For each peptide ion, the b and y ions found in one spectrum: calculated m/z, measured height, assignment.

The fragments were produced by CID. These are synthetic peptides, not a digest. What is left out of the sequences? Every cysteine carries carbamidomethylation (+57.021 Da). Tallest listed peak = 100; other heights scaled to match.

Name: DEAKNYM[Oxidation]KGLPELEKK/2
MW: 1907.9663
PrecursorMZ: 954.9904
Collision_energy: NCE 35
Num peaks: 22
517.334 18 y4
558.252 12 b5
721.315 12 b6
733.390 18 y12++
743.430 100 y6
797.437 18 y13++
817.890 18 b14++
832.956 76 y14++
856.514 18 y7
868.351 6 b7
881.938 94 b15++
897.477 88 y15++
913.535 82 y8
996.445 24 b8
1041.630 18 y9
1166.551 59 b10
1188.666 12 y10
1351.729 12 y11
1392.646 12 b12
1465.772 18 y12
1505.730 12 b13
1634.773 18 b14

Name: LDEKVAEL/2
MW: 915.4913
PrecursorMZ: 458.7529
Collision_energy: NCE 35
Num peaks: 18
132.102 7 y1
229.118 48 b2
243.632 7 b4++
261.145 12 y2
280.176 2 y5++
328.684 2 b6++
332.182 7 y3
358.161 11 b3
393.206 33 b7++
402.211 6 y7++
431.250 8 y4
486.256 5 b4
559.345 15 y5
585.324 11 b5
656.361 34 b6
688.388 100 y6
785.404 88 b7
803.415 32 y7

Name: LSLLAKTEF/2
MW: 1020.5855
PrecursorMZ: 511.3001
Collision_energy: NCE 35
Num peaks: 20
166.086 13 y1
201.123 16 b2
295.129 2 y2
313.715 2 b6++
314.207 22 b3
364.239 1 b7++
396.177 8 y3
411.242 20 y7++
427.292 25 b4
428.761 13 b8++
454.758 4 y8++
498.329 13 b5
524.271 25 y4
595.309 100 y5
626.424 6 b6
708.393 86 y6
727.471 7 b7
821.477 57 y7
856.514 51 b8
908.509 13 y8

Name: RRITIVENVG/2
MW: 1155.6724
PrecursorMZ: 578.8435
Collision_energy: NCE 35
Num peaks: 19
175.108 1 y2
313.210 5 b2
320.716 4 b5++
370.250 17 b6++
418.193 3 y4
426.294 14 b3
434.772 100 b7++
491.793 99 b8++
500.793 7 y9++
517.262 3 y5
527.341 76 b4
541.327 57 b9++
640.425 5 b5
731.393 1 y7
739.494 5 b6
844.477 3 y8
868.536 5 b7
982.579 7 b8
1000.579 3 y9

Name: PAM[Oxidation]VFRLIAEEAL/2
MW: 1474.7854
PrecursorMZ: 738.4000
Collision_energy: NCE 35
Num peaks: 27
316.133 2 b3
332.182 3 y3
415.201 2 b4
416.231 2 b7++
461.224 3 y4
472.773 3 b8++
508.292 5 b9++
532.261 8 y5
562.269 2 b5
572.813 21 b10++
580.837 8 y10++
637.334 73 b11++
645.345 4 y6
654.355 2 y11++
672.853 100 b12++
689.874 2 y12++
718.370 4 b6
758.429 2 y7
831.455 6 b7
914.531 3 y8
944.539 43 b8
1015.576 20 b9
1061.599 2 y9
1144.618 18 b10
1160.667 2 y10
1273.661 2 b11
1307.703 2 y11

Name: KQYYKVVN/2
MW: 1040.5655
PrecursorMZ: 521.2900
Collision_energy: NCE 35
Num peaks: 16
232.129 10 y2
257.161 6 b2
292.147 4 b4++
331.198 2 y3
405.729 16 b6++
420.224 12 b3
455.263 100 b7++
457.243 27 y7++
459.293 14 y4
583.287 20 b4
622.356 18 y5
711.382 18 b5
785.419 69 y6
810.451 25 b6
909.519 24 b7
913.478 76 y7

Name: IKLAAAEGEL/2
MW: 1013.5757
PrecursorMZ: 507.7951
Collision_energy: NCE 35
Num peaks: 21
242.186 32 b2
249.176 54 b5++
261.145 9 y2
318.166 19 y3
349.216 2 b7++
355.270 11 b3
377.727 8 b8++
426.307 57 b4
442.248 54 b9++
447.209 50 y4
451.253 22 y9++
497.345 61 b5
518.246 32 y5
568.382 79 b6
589.283 56 y6
660.320 22 y7
697.424 69 b7
754.446 16 b8
773.404 69 y8
883.488 100 b9
901.499 11 y9

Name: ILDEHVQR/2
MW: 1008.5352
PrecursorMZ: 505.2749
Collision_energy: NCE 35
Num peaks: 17
175.119 6 y1
227.175 16 b2
270.156 8 y4++
303.178 22 y2
334.677 9 y5++
342.202 12 b3
392.191 72 y6++
402.246 22 y3
448.733 77 y7++
471.245 5 b4
539.305 31 y4
608.304 11 b5
668.347 23 y5
707.372 15 b6
783.374 100 y6
835.431 8 b7
896.458 6 y7

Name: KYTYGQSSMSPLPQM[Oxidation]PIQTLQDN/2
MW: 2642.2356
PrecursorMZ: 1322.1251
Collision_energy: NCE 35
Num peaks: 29
556.277 2 b4
590.278 3 y5
718.337 5 y6
741.357 5 b6
828.389 4 b7
915.421 4 b8
928.473 21 y8
1027.490 2 b18++
1046.461 27 b9
1075.509 8 y9
1078.014 2 b19++
1133.493 40 b10
1134.556 30 b20++
1198.585 10 b21++
1203.567 1 y10
1230.546 3 b11
1256.098 21 b22++
1300.620 62 y11
1343.630 100 b12
1413.704 2 y12
1440.683 2 b13
1510.757 28 y13
1568.741 14 b14
1597.789 17 y14
1715.777 26 b15
1728.829 2 y15
1815.862 2 y16
1902.894 3 y17
1925.914 9 b17

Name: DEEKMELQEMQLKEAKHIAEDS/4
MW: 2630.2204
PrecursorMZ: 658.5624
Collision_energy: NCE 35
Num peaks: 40
221.077 3 y2
245.077 8 b2
374.119 3 b3
421.157 3 y4
435.719 5 y8++
438.194 5 b7++
500.241 8 y9++
502.214 10 b4
543.603 5 y14+++
544.925 5 b13+++
564.288 3 y10++
566.745 5 b9++
586.289 8 y15+++
611.618 5 b15+++
620.830 10 y11++
623.984 26 y16+++
633.255 100 b5
671.299 5 y6
684.859 8 y12++
700.003 5 b17+++
710.678 3 y18+++
737.698 10 b18+++
750.380 18 y13++
752.837 13 b12++
761.377 46 b19+++
762.297 56 b6
799.394 8 y7
804.391 49 b20+++
814.901 54 y14++
816.884 8 b13++
839.405 3 y21+++
842.733 90 b21+++
870.432 26 y8
875.382 13 b7
878.930 28 y15++
881.405 10 b14++
935.472 10 y16++
1003.440 3 b8
1065.514 3 y18++
1132.483 3 b9

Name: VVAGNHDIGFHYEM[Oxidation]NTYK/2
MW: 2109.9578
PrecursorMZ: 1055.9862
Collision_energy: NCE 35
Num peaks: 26
525.267 9 y4
578.305 18 b6
672.302 18 y5
693.331 91 b7
801.345 18 y6
806.416 73 b8
835.867 27 y13++
850.878 18 b15++
863.437 18 b9
892.888 64 y14++
901.402 36 b16++
921.399 36 y15++
956.918 100 y16++
964.408 45 y7
982.933 36 b17++
1006.452 27 y17++
1010.505 55 b10
1101.467 45 y8
1147.564 45 b11
1248.535 18 y9
1305.557 82 y10
1310.628 36 b12
1418.641 73 y11
1439.670 36 b13
1533.668 36 y12
1670.727 9 y13

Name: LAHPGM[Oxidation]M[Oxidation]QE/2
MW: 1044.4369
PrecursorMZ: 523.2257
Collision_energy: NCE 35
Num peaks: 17
185.128 4 b2
276.119 10 y2
322.187 78 b3
385.670 13 b7++
419.240 1 b4
423.154 17 y3
431.165 1 y7++
449.699 100 b8++
466.684 3 y8++
476.262 5 b5
570.190 2 y4
623.297 24 b6
627.211 2 y5
724.264 77 y6
770.332 30 b7
861.323 13 y7
898.391 24 b8

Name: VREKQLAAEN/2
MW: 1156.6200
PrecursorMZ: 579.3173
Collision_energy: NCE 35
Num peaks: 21
256.177 5 b2
262.103 9 y2
333.140 5 y3
377.732 3 b6++
385.219 10 b3
387.211 3 y7++
404.178 10 y4
413.251 14 b7++
448.769 19 b8++
451.733 2 y8++
513.314 100 b4
517.262 12 y5
529.783 12 y9++
641.373 19 b5
645.320 5 y6
754.457 33 b6
773.415 3 y7
825.494 48 b7
896.531 36 b8
902.458 3 y8
1025.574 10 b9

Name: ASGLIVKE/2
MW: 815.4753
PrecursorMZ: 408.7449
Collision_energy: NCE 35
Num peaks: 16
148.060 34 y1
159.076 23 b2
216.098 5 b3
276.155 43 y2
301.200 36 y5++
329.182 49 b4
335.218 16 b7++
373.226 11 y7++
375.224 61 y3
442.266 46 b5
488.308 100 y4
541.334 49 b6
601.392 8 y5
658.413 74 y6
669.429 64 b7
745.445 10 y7